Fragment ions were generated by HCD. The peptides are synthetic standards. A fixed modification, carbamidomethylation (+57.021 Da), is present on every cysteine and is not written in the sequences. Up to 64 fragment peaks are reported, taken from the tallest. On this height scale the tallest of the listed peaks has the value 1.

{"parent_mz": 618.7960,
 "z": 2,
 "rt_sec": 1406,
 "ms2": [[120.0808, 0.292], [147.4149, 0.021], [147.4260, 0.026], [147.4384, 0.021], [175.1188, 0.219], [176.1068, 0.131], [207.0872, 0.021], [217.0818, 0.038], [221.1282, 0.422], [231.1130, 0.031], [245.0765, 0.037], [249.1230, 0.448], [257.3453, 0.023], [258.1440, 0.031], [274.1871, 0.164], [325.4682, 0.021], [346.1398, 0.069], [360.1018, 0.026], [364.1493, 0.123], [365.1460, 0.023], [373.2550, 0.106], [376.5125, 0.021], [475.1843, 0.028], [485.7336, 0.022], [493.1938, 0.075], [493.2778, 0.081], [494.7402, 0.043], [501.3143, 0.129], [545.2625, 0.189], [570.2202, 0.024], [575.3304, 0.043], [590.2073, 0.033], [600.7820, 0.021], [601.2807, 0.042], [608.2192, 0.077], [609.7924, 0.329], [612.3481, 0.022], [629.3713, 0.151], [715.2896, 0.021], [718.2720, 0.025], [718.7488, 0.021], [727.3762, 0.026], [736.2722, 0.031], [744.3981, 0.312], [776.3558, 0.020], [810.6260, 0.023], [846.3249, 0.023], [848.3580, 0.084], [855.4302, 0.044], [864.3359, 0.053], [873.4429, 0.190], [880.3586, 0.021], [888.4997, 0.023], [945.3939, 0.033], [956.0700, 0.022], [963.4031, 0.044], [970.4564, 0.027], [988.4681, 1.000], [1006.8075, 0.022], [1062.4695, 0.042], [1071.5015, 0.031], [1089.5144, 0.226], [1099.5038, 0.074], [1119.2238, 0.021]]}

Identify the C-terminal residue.
R = arginine.

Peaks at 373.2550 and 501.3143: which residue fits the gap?
Observed 128.0593, residue mass 128.0586, matched to glutamine (Q).

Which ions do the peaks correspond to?
y1 +R = 175.12, y2 +V = 274.19, y3 +V = 373.26, y4 +Q = 501.31, y5 +Q = 629.37, y6 +D = 744.40, y7 +E = 873.44, y8 +D = 988.47, y8^2+ = 494.74, y9 +T = 1089.51, y9^2+ = 545.26, b2 +FT = 249.12, b3 +D = 364.15, b4 +E = 493.19, b5 +D = 608.22, b6 +Q = 736.27, b7 +Q = 864.34, b8 +V = 963.40, b9 +V = 1062.47, y5-17 = 612.35, y6-17 = 727.38, y7-18 = 855.43, y8-18 = 970.46, y8-18^2+ = 485.73, y9-18 = 1071.50, b2-18 = 231.11, b3-18 = 346.14, b4-18 = 475.18, b5-18 = 590.21, b6-18 = 718.27, b7-18 = 846.32, b8-18 = 945.39, a2 = 221.13, precursor-18^2+ = 609.79, internal TD = 217.08, internal DE = 245.08, internal DED = 360.10, F immonium = 120.08

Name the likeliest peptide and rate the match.
FTDEDQQVVR, probability 99%

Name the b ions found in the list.
b2, b3, b4, b5, b6, b7, b8 and b9.